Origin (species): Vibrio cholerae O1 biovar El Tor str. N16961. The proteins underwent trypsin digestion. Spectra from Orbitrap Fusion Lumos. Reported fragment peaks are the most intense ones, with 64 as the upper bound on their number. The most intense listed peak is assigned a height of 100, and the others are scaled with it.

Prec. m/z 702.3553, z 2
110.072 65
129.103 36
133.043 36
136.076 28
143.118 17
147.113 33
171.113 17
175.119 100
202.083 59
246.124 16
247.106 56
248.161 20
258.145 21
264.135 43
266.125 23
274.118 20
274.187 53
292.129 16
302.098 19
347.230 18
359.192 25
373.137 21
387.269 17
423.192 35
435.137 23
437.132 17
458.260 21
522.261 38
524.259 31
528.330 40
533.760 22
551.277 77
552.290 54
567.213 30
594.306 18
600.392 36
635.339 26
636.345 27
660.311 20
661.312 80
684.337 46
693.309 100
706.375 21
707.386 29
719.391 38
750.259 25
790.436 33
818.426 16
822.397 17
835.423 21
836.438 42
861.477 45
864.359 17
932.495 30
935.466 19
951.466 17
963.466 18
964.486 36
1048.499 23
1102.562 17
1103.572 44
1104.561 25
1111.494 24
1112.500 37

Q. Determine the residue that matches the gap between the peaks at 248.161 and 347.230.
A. Observed difference: 99.069. Matching residue: valine (V). Residue mass: 99.068.

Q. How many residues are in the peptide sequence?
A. Number of residues: 15.

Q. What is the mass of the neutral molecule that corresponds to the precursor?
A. M = (m/z − 1.00728) × 2 = 1402.696 Da.

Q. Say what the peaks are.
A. 147.113 (y1 +K), 248.161 (y2 +T), 347.230 (y3 +V), 719.391 (y7), 790.436 (y8 +A), 861.477 (y9 +A), 932.495 (y10 +A), 171.113 (b2 +VA), 129.103 (y1-18), 551.277 (y12-17(2+)), 143.118 (a2), 258.145 (a3)

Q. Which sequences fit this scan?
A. VADDAAAAGTDVVTK
Conf.: 0.99

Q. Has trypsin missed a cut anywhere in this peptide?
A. None.

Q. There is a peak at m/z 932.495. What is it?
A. m/z 932.495 = y10; the last 10 residues (AAAGTDVVTK), charge 1+.

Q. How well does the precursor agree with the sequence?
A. That is an error of +1.5 ppm, since the calculated m/z is 702.3543.

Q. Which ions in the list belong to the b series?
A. b2.